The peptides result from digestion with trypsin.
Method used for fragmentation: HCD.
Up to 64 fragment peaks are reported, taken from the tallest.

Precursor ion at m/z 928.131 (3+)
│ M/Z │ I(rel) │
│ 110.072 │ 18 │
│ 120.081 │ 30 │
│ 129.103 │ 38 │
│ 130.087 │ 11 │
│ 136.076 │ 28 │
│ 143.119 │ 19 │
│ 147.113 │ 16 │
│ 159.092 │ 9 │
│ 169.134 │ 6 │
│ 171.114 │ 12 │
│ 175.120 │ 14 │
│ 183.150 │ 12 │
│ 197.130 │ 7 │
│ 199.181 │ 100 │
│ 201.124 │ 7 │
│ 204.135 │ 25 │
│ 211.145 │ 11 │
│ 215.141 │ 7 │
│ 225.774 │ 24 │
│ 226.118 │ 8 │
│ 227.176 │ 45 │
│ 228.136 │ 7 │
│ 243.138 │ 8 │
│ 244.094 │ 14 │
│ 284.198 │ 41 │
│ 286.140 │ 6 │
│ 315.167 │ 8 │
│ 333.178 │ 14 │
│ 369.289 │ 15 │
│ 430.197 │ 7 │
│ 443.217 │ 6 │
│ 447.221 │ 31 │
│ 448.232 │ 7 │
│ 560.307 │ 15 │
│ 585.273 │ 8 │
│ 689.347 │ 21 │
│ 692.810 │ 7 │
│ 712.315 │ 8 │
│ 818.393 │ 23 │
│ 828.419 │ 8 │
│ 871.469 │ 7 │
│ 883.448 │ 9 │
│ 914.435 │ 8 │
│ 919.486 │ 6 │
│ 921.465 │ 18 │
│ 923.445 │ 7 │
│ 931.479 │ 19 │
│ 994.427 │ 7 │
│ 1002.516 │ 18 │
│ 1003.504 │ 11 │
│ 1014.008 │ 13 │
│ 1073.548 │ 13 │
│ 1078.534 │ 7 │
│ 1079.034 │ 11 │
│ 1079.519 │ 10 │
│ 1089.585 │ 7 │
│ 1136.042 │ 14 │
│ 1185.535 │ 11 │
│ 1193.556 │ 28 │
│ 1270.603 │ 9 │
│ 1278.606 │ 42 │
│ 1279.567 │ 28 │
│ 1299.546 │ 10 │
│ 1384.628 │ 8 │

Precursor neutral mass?
A neutral mass of 2781.371 Da follows from (m/z − 1.00728) × 3.

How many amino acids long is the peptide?
Its length is 26 residues.

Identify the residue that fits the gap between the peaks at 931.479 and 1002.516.
Observed difference: 71.037. Matching residue: alanine (A). Residue mass: 71.037.

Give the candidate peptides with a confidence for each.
{"LLGIDDENAPTRDDLAAALEEINEGK": "99%"}

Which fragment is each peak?
129.10 = y1-H2O | 130.09 = y1-NH3 | 143.12 = internal-LG-CO | 147.11 = y1 | 171.11 = internal-LG | 199.18 = a2 | 204.14 = y2 | 227.18 = b2 | 228.14 = internal-IN | 244.09 = internal-EN | 284.20 = b3 | 286.14 = internal-GID | 315.17 = y3-H2O | 333.18 = y3 | 430.20 = y4-NH3 | 443.22 = internal-ALEE | 447.22 = y4 | 560.31 = y5 | 689.35 = y6 | 818.39 = y7 | 921.47 = y17^2 | 923.45 = b9-H2O | 931.48 = y8 | 1002.52 = y9 | 1014.01 = y19^2 | 1073.55 = y10 | 1078.53 = y20^2 | 1079.03 = y20^2 iso1 | 1136.04 = y21^2 | 1193.56 = y22^2 | 1278.61 = y24^2

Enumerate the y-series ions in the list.
y1, y2, y3, y4, y5, y6, y7, y8, y9, y10, y17, y19, y20, y21, y22 and y24.

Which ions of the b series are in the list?
b2 and b3.